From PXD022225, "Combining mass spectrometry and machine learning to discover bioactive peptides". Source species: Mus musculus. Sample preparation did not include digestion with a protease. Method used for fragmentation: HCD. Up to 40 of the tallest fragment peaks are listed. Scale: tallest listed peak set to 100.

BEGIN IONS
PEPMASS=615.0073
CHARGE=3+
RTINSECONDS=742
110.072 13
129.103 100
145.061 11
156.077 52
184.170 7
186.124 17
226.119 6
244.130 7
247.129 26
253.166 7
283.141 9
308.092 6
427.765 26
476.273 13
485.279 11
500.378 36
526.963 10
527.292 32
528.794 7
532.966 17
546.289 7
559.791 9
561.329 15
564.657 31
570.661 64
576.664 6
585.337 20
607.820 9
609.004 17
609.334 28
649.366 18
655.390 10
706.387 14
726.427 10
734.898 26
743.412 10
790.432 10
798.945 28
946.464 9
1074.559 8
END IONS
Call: IRQEKAKDSLQNGKLD [almost certain]
Modified residues: none
Elemental formula: C77H135N25O27
Monoisotopic mass: 1841.9959 Da
Error: +2.2 ppm
Bond coverage: 11 of 15
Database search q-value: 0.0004
From protein: TLC domain-containing protein 4 (Tlcd4, Q8CGF5)
Protein's organism: Mus musculus
Residues the ladder does not order: I1-E4, L15-D16
Marked peaks: 186.124 -> int(GK) | 244.130 -> int(KD) | 247.129 -> y2 | 253.166 -> b2-NH3 | 427.765 -> b7++ | 476.273 -> b8-H2O++ | 485.279 -> b8++ | 527.292 -> b4 | 528.794 -> b9++ | 546.289 -> y5 | 585.337 -> b10++ | 609.004 -> precursor-H2O+++ | 609.334 -> precursor-NH3+++ | 649.366 -> b11++ | 655.390 -> b5 | 706.387 -> b12++ | 726.427 -> b6 | 734.898 -> b13++ | 790.432 -> b14-NH3++ | 798.945 -> b14++